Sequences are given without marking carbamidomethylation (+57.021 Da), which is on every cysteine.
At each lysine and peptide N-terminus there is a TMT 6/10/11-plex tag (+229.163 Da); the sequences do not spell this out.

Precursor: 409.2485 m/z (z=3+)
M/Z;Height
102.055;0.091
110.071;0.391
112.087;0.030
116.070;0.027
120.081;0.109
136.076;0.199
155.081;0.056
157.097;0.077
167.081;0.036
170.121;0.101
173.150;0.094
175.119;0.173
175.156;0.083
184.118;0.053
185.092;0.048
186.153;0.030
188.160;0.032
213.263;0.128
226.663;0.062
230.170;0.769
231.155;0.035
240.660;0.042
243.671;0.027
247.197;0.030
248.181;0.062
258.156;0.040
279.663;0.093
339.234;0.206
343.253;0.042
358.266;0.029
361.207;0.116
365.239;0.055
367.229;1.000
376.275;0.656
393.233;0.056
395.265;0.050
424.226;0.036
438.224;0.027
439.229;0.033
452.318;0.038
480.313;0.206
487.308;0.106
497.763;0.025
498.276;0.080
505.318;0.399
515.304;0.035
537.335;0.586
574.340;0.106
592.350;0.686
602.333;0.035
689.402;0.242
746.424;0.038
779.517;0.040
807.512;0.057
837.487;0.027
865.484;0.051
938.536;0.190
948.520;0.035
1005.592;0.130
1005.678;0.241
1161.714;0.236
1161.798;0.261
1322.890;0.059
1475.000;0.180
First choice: HLGPSEK
Probability correct: 98%
Modifications: only the fixed ones | Precursor mass error: +0.4 ppm | Matched intensity: 63% | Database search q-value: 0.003 | Measured neutral mass: 1224.724 Da | Order not shown by the fragments: none
Marked peaks:
E immonium: 102.055
H immonium: 110.071
int. GP: 155.081
int. PS-28: 157.097
int. PS-18: 167.081
b1(2+): 184.118
int. PS: 185.092
cleaved tag: 230.170
b2(2+): 240.660
a1: 339.234
y1-18: 358.266
b1: 367.229
y1: 376.275
a2: 452.318
b2: 480.313
y2-18: 487.308
y2: 505.318
b3: 537.335
y3-18: 574.340
y3: 592.350
y4: 689.402
y5: 746.424

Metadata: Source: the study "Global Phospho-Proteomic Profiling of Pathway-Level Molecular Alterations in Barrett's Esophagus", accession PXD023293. The sample material stems from Homo sapiens. Conditions of this sample: material: esophageal biopsy; multiplexed: Barrett's esophagus, paired adjacent normal and non-Barrett's control biopsies. Protease used: trypsin. Acquisition instrument: Q Exactive HF-X. Fragment peaks have been charge-reduced to 1+ wherever their charge could be determined.